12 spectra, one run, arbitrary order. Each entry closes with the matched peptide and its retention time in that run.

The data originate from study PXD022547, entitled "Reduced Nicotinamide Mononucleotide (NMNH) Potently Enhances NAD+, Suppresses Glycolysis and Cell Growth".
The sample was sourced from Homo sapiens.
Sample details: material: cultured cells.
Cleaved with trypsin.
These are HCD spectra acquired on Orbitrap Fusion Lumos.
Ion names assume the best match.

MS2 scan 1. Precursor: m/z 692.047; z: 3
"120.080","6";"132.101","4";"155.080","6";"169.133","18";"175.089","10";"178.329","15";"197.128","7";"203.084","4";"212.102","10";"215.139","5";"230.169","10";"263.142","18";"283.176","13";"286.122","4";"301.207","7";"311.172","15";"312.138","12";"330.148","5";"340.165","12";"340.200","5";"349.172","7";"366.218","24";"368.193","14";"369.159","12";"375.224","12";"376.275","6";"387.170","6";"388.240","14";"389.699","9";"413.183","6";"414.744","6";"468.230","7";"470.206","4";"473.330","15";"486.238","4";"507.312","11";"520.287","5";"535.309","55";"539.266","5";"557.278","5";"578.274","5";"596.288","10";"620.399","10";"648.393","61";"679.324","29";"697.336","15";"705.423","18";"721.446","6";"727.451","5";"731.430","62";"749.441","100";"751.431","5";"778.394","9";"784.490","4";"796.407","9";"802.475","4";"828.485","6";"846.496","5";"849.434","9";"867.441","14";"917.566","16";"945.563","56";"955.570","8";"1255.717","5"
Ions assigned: 132.101 (y1 +L); 263.142 (y2 +M); 301.207 (b1 +[+229.1629]-A); 388.240 (b2 +S); 535.309 (b3 +F); 648.393 (b4 +I); 749.441 (b5 +T); 846.496 (b6 +P); 945.563 (b7 +V); 1255.717 (b11); 731.430 (b5-H2O); 828.485 (b6-H2O); 507.312 (a3); 620.399 (a4); 721.446 (a5); 917.566 (a7); 155.080 (internal PG); 169.133 (internal PV-CO); 175.089 (internal AM-CO); 197.128 (internal PV); 203.084 (internal AM); 212.102 (internal PGG); 215.139 (internal IT); 286.122 (internal GPM); 311.172 (internal VPGG); 312.138 (internal PMT-H2O); 330.148 (internal PMT); 368.193 (internal PGGVG); 387.170 (internal GPMT); 120.080 (immonium F); 230.169 (tag ion)
Hits:
* [+229.1629]-ASFITPVPGGVGPMTVAML - firm, 99%
Recorded at 107.3 min

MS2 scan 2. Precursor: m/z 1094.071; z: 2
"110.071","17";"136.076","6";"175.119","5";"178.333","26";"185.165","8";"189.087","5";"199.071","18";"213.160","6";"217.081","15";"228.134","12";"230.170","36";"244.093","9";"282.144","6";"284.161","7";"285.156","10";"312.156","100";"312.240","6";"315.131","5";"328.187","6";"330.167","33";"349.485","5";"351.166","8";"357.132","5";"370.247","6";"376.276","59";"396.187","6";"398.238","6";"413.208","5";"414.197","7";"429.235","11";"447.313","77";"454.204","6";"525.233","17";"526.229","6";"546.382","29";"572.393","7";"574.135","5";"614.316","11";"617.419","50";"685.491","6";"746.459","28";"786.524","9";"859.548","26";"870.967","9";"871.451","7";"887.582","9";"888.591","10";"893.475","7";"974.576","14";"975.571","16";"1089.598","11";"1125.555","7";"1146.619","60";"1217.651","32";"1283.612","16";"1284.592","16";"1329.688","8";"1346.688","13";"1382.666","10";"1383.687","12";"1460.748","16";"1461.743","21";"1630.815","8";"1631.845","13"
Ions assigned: 376.276 (y1 +K[+229.1629]); 447.313 (y2 +A); 546.382 (y3 +V); 617.419 (y4 +A); 746.459 (y5 +E); 859.548 (y6 +L); 974.576 (y7 +D); 1089.598 (y8 +D); 1146.619 (y9 +G); 1217.651 (y10 +A); 1346.688 (y11 +E); 1460.748 (y12 +N); 217.081 (b2 +DT); 330.167 (b3 +L); 429.235 (b4 +V); 614.316 (b6 +QG); 1329.688 (y11-NH3); 871.451 (y15-NH3²⁺); 199.071 (b2-H2O); 312.156 (b3-H2O); 189.087 (a2); 185.165 (internal LV-CO); 213.160 (internal LV); 228.134 (internal VQ); 244.093 (internal NE); 285.156 (internal VQG); 315.131 (internal NEA); 398.238 (internal LVQG); 414.197 (internal GLNE); 230.170 (tag ion); 975.571 (y7 M+1); 1461.743 (y12 M+1)
Hits:
* DTLVQGLNEAGDDLEAVAK[+229.1629] - firm, 99%
Recorded at 84.3 min

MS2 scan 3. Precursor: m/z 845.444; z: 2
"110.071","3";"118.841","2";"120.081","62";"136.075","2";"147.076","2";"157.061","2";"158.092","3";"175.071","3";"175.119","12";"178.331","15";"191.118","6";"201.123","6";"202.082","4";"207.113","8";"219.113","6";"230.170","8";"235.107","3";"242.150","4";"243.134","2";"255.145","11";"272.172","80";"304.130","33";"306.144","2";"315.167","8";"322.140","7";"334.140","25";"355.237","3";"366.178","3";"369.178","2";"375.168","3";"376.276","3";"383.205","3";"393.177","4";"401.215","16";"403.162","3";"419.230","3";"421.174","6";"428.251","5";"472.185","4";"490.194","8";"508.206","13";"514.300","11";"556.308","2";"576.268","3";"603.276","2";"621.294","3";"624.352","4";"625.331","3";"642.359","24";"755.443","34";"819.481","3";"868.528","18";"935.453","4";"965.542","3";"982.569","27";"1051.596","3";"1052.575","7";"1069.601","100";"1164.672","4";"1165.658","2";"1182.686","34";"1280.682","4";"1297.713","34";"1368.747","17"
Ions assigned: 175.119 (y1 +R); 272.172 (y2 +P); 401.215 (y3 +E); 514.300 (y4 +I); 642.359 (y5 +Q); 755.443 (y6 +L); 868.528 (y7 +L); 982.569 (y8 +N); 1069.601 (y9 +S); 1182.686 (y10 +I); 1297.713 (y11 +D); 1368.747 (y12 +A); 175.071 (b2 +SS); 322.140 (b3 +F); 393.177 (b4 +A); 508.206 (b5 +D); 621.294 (b6 +I); 935.453 (b9 +SNL); 158.092 (y1-NH3); 255.145 (y2-NH3); 383.205 (y3-H2O); 624.352 (y5-H2O); 625.331 (y5-NH3); 965.542 (y8-NH3); 1051.596 (y9-H2O); 1052.575 (y9-NH3); 1164.672 (y10-H2O); 1165.658 (y10-NH3); 1280.682 (y11-NH3); 157.061 (b2-H2O); 304.130 (b3-H2O); 375.168 (b4-H2O); 490.194 (b5-H2O); 603.276 (b6-H2O); 147.076 (a2); 191.118 (internal FA-CO); 201.123 (internal IS); 202.082 (internal SN); 207.113 (internal SF-CO); 219.113 (internal FA); 235.107 (internal SF); 242.150 (internal LQ); 243.134 (internal IE); 306.144 (internal SFA); 315.167 (internal ISN); 334.140 (internal FAD); 355.237 (internal LLQ); 421.174 (internal SFAD); 428.251 (internal ISNL); 120.081 (immonium F)
Hits:
* SSFADISNLLQIEPR - firm, 99%
Recorded at 88.0 min

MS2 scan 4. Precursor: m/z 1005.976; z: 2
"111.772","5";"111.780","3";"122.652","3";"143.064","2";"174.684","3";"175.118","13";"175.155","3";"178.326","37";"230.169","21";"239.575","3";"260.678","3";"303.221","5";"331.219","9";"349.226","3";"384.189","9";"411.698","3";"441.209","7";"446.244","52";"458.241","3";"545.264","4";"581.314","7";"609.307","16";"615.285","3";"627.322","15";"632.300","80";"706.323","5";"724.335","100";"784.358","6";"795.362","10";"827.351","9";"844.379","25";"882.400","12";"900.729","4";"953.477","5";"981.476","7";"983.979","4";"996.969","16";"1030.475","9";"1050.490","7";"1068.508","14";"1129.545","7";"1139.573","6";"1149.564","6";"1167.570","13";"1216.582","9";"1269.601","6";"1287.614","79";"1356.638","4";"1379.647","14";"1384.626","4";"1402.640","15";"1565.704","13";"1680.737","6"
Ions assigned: 175.118 (y1 +R); 458.241 (y4 +GPE); 545.264 (y5 +S); 632.300 (y6 +S); 844.379 (y8 +PD); 1030.475 (y10 +SV); 1129.545 (y11 +V); 1216.582 (y12 +S); 1287.614 (y13 +A); 1402.640 (y14 +N[+0.9840]); 1565.704 (y15 +Y); 1680.737 (y16 +D); 331.219 (b1 +[+229.1629]-T); 446.244 (b2 +D); 609.307 (b3 +Y); 724.335 (b4 +N[+0.9840]); 795.362 (b5 +A); 882.400 (b6 +S); 981.476 (b7 +V); 1068.508 (b8 +S); 1167.570 (b9 +V); 1379.647 (b11 +PD); 384.189 (y3-NH3); 441.209 (y4-NH3); 827.351 (y8-NH3); 1269.601 (y13-H2O); 1384.626 (y14-H2O); 706.323 (b4-H2O); 1050.490 (b8-H2O); 1149.564 (b9-H2O); 303.221 (a1); 581.314 (a3); 953.477 (a7); 1139.573 (a9); 996.969 (precursor-H2O²⁺); 230.169 (tag ion)
Hits:
* [+229.1629]-TDYN[+0.9840]ASVSVPDSSGPER - firm, 99%
Recorded at 46.5 min

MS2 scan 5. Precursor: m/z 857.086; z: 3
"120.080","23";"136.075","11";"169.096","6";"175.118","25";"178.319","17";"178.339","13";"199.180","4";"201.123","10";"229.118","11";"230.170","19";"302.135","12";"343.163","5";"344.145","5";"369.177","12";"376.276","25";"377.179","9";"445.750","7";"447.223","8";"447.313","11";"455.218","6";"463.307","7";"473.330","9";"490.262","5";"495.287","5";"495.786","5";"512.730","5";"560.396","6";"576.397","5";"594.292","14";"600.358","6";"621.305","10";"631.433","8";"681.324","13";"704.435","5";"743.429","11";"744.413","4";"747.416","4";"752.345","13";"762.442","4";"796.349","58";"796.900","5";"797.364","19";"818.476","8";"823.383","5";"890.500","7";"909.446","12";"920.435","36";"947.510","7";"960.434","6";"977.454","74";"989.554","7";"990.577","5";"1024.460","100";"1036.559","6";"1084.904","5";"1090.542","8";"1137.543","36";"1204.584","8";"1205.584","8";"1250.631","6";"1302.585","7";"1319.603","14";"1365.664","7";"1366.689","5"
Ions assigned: 175.118 (y1 +R); 377.179 (y3 +SD); 490.262 (y4 +L); 621.305 (y5 +M); 752.345 (y6 +M); 823.383 (y7 +A); 920.435 (y8 +P); 977.454 (y9 +G); 1090.542 (y10 +L); 1204.584 (y11 +N); 1319.603 (y12 +D); 447.223 (b2 +[+229.1629]-GC[+57.0215]); 594.292 (b3 +F); 681.324 (b4 +S); 796.349 (b5 +D); 909.446 (b6 +L); 1024.460 (b7 +D); 1137.543 (b8 +L); 1250.631 (b9 +I); 1365.664 (b10 +D); 960.434 (y9-NH3); 1302.585 (y12-NH3); 169.096 (internal PA); 201.123 (internal LS); 229.118 (internal DL); 343.163 (internal IDN); 344.145 (internal DLD); 120.080 (immonium F); 230.170 (tag ion); 1205.584 (y11 M+1)
Hits:
* [+229.1629]-GC[+57.0215]FSDLDLIDNLGPAMMLSDR - good, 90%
Recorded at 105.3 min

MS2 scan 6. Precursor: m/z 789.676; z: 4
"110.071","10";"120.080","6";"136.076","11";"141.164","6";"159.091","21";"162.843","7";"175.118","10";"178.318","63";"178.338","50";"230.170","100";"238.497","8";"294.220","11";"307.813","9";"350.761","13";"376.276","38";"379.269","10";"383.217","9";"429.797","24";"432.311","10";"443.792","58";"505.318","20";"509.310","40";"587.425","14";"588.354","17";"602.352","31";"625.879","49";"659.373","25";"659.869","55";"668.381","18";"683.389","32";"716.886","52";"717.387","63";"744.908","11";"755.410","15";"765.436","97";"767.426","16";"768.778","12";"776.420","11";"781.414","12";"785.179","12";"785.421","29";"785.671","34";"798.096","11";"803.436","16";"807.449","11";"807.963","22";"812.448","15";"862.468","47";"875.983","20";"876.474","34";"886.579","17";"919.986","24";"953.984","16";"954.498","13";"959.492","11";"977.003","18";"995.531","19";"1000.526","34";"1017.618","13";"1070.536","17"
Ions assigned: 376.276 (y1 +K[+229.1629]); 505.318 (y2 +E); 668.381 (y3 +Y); 765.436 (y4 +P); 383.217 (y4²⁺); 625.879 (y6²⁺ +K[+229.1629]Q); 683.389 (y7²⁺ +D); 776.420 (y9²⁺ +AD); 862.468 (y11²⁺ +TA); 919.986 (y12²⁺ +N[+0.9840]); 977.003 (y13²⁺ +N); 587.425 (b1 +[+229.1629]-K[+229.1629]); 294.220 (b1²⁺); 350.761 (b2²⁺ +L); 379.269 (b3²⁺ +G); 886.579 (b4 +E); 443.792 (b4²⁺); 1017.618 (b5 +M); 509.310 (b5²⁺); 602.352 (b6²⁺ +W); 659.373 (b7²⁺ +N); 716.886 (b8²⁺ +N[+0.9840]); 876.474 (y5-NH3); 767.426 (y9-H2O²⁺); 803.436 (y10-NH3²⁺); 785.179 (precursor-H2O⁴⁺); 785.421 (precursor-NH3⁴⁺); 136.076 (immonium Y); 159.091 (immonium W); 230.170 (tag ion); 717.387 (b8²⁺ M+1); 785.671 (precursor-NH3⁴⁺ M+1)
Hits:
* [+229.1629]-K[+229.1629]LGEMWNN[+0.9840]TAADDK[+229.1629]QPYEK[+229.1629] - good, 90%
* [+229.1629]-K[+229.1629]LGEMWN[+0.9840]NTAADDK[+229.1629]QPYEK[+229.1629] - speculative, 10%
The fragments leave the site open.
Recorded at 56.8 min

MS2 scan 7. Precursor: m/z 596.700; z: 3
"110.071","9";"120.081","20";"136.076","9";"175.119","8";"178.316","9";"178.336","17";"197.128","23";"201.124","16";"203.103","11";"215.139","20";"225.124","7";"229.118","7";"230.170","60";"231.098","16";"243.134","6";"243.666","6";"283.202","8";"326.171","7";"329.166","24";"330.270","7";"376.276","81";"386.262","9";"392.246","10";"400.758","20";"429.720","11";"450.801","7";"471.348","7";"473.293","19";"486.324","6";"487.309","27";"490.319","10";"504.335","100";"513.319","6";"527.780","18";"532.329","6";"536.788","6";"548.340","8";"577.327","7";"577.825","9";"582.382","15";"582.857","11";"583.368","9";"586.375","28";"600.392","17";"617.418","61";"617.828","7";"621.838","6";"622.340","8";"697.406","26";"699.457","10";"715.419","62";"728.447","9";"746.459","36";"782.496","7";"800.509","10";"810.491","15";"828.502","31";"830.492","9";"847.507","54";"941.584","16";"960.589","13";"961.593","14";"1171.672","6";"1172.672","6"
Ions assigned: 376.276 (y1 +K[+229.1629]); 504.335 (y2 +Q); 617.418 (y3 +L); 746.459 (y4 +E); 847.507 (y5 +T); 960.589 (y6 +L); 243.134 (b2 +EL); 600.392 (b3 +K[+229.1629]); 715.419 (b4 +D); 828.502 (b5 +L); 941.584 (b6 +L); 1171.672 (b8 +TE); 486.324 (y2-H2O); 487.309 (y2-NH3); 728.447 (y4-H2O); 225.124 (b2-H2O); 582.382 (b3-H2O); 583.368 (b3-NH3); 697.406 (b4-H2O); 810.491 (b5-H2O); 577.825 (b8-NH3²⁺); 215.139 (a2); 800.509 (a5); 201.124 (internal DL-CO); 203.103 (internal TE-CO); 229.118 (internal DL); 231.098 (internal TE); 471.348 (internal LK[+229.1629]); 473.293 (internal K[+229.1629]D); 586.375 (internal LK[+229.1629]D); 699.457 (internal LK[+229.1629]DL); 230.170 (tag ion); 961.593 (y6 M+1); 1172.672 (b8 M+1)
Hits:
* ELK[+229.1629]DLLTELQK[+229.1629] - firm, 99%
Recorded at 72.8 min

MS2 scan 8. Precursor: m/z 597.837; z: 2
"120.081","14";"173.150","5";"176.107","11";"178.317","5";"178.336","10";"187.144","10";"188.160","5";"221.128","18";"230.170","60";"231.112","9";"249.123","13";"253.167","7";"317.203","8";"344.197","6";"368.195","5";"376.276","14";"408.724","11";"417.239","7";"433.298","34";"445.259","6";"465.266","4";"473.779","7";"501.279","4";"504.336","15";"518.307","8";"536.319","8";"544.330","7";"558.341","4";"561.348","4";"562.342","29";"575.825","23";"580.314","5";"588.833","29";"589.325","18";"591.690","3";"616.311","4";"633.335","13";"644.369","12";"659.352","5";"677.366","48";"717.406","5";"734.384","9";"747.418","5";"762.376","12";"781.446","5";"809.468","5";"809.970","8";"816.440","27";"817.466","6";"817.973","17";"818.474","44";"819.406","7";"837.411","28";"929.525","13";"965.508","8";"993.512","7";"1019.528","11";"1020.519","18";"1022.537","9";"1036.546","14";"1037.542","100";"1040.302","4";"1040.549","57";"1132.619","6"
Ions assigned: 376.276 (y1 +K[+229.1629]); 433.298 (y2 +G); 562.342 (y3 +E); 677.366 (y4 +D); 417.239 (y5²⁺ +R); 473.779 (y6²⁺ +L); 249.123 (b2 +FT); 518.307 (b4 +LR); 633.335 (b5 +D); 762.376 (b6 +E); 819.406 (b7 +G); 544.330 (y3-H2O); 659.352 (y4-H2O); 816.440 (y5-NH3); 408.724 (y5-NH3²⁺); 929.525 (y6-NH3); 465.266 (y6-NH3²⁺); 231.112 (b2-H2O); 344.197 (b3-H2O); 501.279 (b4-NH3); 616.311 (b5-NH3); 221.128 (a2); 734.384 (a6); 588.833 (precursor-H2O²⁺); 589.325 (precursor-NH3²⁺); 120.081 (immonium F); 230.170 (tag ion)
Hits:
* FTLRDEGK[+229.1629] - firm, 99%
Recorded at 27.5 min

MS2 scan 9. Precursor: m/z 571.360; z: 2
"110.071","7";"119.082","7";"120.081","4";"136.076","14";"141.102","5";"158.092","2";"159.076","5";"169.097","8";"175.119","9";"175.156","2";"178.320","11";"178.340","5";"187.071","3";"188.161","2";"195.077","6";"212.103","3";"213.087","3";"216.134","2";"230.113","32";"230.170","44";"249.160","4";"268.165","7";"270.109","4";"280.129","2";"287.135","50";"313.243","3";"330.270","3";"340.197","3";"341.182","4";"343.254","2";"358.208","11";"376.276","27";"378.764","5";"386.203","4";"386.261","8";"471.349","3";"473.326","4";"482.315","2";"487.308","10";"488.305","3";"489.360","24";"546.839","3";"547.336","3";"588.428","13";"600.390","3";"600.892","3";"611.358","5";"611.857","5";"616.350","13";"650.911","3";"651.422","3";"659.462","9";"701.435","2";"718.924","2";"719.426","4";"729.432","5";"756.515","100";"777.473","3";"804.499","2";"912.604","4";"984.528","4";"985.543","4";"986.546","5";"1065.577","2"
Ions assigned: 376.276 (y1 +K[+229.1629]); 489.360 (y2 +L); 588.428 (y3 +V); 659.462 (y4 +A); 756.515 (y5 +P); 378.764 (y5²⁺); 912.604 (y7 +GV); 230.113 (b2 +TQ); 287.135 (b3 +G); 386.203 (b4 +V); 471.349 (y2-H2O); 212.103 (b2-H2O); 213.087 (b2-NH3); 270.109 (b3-NH3); 358.208 (a4); 141.102 (internal PA-CO); 169.097 (internal PA); 268.165 (internal VPA); 230.170 (tag ion)
Hits:
* TQGVPAVLK[+229.1629] - firm, 99%
Recorded at 38.4 min

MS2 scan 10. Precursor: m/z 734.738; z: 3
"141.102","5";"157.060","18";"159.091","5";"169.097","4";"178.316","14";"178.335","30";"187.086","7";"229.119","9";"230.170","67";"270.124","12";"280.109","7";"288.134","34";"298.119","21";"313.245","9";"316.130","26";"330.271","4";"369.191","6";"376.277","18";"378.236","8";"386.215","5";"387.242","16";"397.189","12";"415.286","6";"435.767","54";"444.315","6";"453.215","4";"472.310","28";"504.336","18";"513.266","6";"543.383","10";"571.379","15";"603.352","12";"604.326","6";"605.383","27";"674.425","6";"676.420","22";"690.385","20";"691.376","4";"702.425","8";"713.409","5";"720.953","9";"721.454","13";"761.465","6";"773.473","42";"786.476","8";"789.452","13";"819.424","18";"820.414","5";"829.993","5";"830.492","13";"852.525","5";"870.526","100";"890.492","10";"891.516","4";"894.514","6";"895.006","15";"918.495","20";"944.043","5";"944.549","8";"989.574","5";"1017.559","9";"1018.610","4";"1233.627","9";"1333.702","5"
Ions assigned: 376.277 (y1 +K[+229.1629]); 504.336 (y2 +Q); 605.383 (y3 +T); 676.420 (y4 +A); 773.473 (y5 +P); 387.242 (y5²⁺); 870.526 (y6 +P); 435.767 (y6²⁺); 720.953 (y10²⁺); 786.476 (y11²⁺ +M); 829.993 (y12²⁺ +S); 894.514 (y13²⁺ +E); 944.043 (y14²⁺ +V); 316.130 (b2 +EW); 1233.627 (b9); 378.236 (y5-H2O²⁺); 852.525 (y6-H2O); 298.119 (b2-H2O); 397.189 (b3-H2O); 288.134 (a2); 141.102 (internal PA-CO); 169.097 (internal PA); 229.119 (internal VE); 415.286 (internal GK[+229.1629]); 472.310 (internal GGK[+229.1629]); 571.379 (internal GGK[+229.1629]V); 603.352 (internal MGGK[+229.1629]); 159.091 (immonium W); 230.170 (tag ion); 721.454 (y10²⁺ M+1); 944.549 (y14²⁺ M+1)
Hits:
* EWVESMGGK[+229.1629]VPPATQK[+229.1629] - firm, 99%
Recorded at 49.7 min

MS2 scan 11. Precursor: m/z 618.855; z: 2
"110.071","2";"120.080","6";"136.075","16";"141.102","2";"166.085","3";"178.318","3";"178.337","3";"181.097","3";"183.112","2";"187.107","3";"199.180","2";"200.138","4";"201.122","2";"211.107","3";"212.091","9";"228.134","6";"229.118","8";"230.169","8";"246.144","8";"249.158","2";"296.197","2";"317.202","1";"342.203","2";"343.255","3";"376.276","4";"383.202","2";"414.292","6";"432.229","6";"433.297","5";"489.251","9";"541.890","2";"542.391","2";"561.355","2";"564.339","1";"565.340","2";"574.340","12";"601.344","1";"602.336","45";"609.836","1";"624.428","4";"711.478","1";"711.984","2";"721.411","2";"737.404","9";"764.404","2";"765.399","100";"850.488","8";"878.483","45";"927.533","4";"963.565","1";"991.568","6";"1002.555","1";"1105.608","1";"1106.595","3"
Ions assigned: 246.144 (y2 +NL); 317.202 (b1 +[+229.1629]-S); 432.229 (b2 +D); 489.251 (b3 +G); 602.336 (b4 +I); 765.399 (b5 +Y); 878.483 (b6 +I); 991.568 (b7 +I); 1105.608 (b8 +N); 228.134 (y2-H2O); 229.118 (y2-NH3); 342.203 (y3-NH3); 574.340 (a4); 737.404 (a5); 850.488 (a6); 136.075 (immonium Y); 230.169 (tag ion)
Hits:
* [+229.1629]-SDGIYIINL - firm, 99%
Recorded at 92.6 min

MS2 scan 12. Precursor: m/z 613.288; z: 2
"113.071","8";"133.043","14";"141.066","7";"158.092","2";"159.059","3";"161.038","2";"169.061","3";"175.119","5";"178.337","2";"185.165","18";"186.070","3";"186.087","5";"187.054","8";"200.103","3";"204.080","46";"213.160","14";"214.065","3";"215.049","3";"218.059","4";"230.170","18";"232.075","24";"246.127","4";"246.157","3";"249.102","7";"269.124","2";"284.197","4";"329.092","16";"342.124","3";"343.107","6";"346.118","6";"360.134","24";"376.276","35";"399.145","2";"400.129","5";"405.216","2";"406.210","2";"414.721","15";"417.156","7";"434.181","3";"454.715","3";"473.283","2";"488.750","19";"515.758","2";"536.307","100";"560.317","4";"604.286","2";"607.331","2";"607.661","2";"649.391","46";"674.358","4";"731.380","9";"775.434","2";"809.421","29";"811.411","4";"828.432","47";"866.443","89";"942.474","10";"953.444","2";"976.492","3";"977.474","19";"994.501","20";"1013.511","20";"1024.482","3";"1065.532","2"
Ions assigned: 376.276 (y1 +K[+229.1629]); 536.307 (y2 +C[+57.0215]); 649.391 (y3 +I); 809.421 (y4 +C[+57.0215]); 405.216 (y4²⁺); 866.443 (y5 +G); 994.501 (y6 +Q); 1065.532 (y7 +A); 232.075 (b2 +C[+57.0215]A); 360.134 (b3 +Q); 417.156 (b4 +G); 977.474 (y6-NH3); 214.065 (b2-H2O); 342.124 (b3-H2O); 343.107 (b3-NH3); 399.145 (b4-H2O); 400.129 (b4-NH3); 133.043 (a1); 204.080 (a2); 604.286 (precursor-H2O²⁺); 158.092 (internal QG-CO); 186.087 (internal QG); 200.103 (internal AQ); 218.059 (internal GC[+57.0215]); 346.118 (internal QGC[+57.0215]); 230.170 (tag ion)
Hits:
* C[+57.0215]AQGC[+57.0215]IC[+57.0215]K[+229.1629] - firm, 99%
Recorded at 22.1 min